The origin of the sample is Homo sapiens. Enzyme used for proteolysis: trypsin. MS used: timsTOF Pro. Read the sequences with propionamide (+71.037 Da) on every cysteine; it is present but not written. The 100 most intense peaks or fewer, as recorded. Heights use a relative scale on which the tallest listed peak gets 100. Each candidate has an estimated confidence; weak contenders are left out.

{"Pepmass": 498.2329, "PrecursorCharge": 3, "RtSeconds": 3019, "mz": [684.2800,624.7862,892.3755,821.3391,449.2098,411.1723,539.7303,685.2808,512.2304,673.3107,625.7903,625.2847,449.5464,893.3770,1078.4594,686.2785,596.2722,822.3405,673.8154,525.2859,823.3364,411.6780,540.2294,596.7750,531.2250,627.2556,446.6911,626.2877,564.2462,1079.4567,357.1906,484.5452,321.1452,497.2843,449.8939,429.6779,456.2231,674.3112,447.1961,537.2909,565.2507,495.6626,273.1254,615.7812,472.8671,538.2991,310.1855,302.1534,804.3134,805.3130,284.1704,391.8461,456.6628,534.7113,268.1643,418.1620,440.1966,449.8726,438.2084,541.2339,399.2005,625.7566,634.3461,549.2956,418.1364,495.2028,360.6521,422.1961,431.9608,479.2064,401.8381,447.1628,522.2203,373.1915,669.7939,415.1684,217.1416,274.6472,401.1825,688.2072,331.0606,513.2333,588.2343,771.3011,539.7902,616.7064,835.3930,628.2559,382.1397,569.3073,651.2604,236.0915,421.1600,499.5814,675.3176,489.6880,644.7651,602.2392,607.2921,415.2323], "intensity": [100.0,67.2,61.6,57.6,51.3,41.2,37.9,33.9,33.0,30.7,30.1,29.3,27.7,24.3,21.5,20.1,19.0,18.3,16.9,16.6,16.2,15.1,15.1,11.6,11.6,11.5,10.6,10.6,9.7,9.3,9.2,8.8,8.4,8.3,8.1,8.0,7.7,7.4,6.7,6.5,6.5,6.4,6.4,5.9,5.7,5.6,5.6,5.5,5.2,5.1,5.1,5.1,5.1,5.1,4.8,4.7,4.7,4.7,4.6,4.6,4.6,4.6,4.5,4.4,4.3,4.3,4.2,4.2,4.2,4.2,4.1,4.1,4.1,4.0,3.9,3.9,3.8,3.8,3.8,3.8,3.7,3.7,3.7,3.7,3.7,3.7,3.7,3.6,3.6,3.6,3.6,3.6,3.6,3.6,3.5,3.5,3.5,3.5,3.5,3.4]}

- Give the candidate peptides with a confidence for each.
  FPGIWAHGDYCR (secure, 99%)

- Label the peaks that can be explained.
  512.23 y3
627.26 y4
684.28 y5
821.34 y6
411.17 y6++
892.38 y7
446.69 y7++
1078.46 y8
539.73 y8++
596.27 y9++
624.79 y10++
673.31 y11++
449.21 y11+++
302.15 b3
415.23 b4
495.20 y3-NH3
804.31 y6-NH3
531.23 y8-NH3++
615.78 y10-H2O++
268.16 internal PGI
357.19 internal GIW
525.29 internal PGIWA
411.68 y6++ iso1
447.20 y7++ iso1
449.55 y11+++ iso1
513.23 y3 iso1
540.23 y8++ iso1
596.78 y9++ iso1
625.28 y10++ iso1
625.79 y10++ iso2
626.29 y10++ iso3
628.26 y4 iso1
673.82 y11++ iso1
674.31 y11++ iso2
685.28 y5 iso1
686.28 y5 iso2
805.31 y6-NH3 iso1
822.34 y6 iso1
823.34 y6 iso2
893.38 y7 iso1
1079.46 y8 iso1